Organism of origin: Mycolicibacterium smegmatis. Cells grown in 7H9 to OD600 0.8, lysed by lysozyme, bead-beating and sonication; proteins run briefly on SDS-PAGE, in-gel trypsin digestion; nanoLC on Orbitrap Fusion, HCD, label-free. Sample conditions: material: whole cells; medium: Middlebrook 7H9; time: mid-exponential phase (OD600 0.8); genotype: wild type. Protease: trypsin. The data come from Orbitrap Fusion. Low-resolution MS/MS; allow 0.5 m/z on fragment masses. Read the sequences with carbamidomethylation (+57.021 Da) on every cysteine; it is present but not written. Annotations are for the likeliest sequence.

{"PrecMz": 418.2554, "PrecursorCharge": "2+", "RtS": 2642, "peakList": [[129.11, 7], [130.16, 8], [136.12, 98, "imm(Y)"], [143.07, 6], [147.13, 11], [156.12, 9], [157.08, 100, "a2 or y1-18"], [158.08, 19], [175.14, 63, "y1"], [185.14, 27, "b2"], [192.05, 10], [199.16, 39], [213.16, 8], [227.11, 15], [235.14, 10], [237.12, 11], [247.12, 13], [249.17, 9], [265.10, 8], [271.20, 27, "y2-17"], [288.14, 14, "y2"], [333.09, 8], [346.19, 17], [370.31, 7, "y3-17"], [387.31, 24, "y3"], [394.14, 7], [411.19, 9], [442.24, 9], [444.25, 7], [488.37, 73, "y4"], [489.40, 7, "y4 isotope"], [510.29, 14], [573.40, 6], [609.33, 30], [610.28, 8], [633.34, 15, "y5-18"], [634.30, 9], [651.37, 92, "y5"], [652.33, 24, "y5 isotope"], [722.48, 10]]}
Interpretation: ALYTVLR (confidence 99%)
PTMs: none
Elemental formula: C39H66N10O10
Error: -0.1 ppm
Intensity explained: 64%
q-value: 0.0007
Measured neutral mass: 834.496 Da